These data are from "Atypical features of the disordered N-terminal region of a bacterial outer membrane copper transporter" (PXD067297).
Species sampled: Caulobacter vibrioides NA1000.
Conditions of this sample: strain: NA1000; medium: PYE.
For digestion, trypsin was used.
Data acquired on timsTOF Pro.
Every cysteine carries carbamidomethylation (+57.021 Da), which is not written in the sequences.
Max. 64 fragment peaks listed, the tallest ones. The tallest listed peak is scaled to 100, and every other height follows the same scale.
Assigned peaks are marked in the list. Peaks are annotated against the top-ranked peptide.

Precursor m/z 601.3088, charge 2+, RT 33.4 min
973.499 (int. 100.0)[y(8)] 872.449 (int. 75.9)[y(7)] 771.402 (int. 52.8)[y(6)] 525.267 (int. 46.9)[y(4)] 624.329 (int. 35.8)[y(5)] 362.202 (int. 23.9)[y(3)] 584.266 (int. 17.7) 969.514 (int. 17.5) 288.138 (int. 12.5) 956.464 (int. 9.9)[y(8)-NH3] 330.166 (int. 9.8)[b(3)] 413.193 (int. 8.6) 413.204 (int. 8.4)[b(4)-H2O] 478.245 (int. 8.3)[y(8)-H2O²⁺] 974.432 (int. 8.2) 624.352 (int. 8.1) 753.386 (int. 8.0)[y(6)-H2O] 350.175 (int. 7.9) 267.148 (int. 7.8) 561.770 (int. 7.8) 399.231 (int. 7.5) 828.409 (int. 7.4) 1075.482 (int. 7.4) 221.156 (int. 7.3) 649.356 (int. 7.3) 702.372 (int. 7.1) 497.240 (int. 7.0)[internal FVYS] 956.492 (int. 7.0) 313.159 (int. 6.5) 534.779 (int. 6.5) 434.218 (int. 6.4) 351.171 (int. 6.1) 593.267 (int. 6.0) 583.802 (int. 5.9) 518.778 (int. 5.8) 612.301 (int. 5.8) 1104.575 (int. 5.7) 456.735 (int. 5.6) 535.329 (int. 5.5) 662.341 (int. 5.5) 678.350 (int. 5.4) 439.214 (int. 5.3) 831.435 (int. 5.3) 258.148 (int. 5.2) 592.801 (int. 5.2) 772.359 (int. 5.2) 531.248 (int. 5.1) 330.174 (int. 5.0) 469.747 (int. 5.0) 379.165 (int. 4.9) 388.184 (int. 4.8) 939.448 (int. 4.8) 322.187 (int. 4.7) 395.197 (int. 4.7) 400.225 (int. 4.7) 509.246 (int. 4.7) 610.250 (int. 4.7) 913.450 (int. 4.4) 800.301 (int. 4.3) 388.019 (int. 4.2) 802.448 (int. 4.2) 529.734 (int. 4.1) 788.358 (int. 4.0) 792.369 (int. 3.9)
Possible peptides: {"DITTFVYSQK": 0.99}
PTMs: none | Chemical formula: C55H84N12O18 | Monoisotopic mass: 1200.6027 Da | Mass error: +0.3 ppm | Matched intensity: 54% | Cleavages seen: 6 of 9 | Stretches of unproven order: D1-I2, S8-K10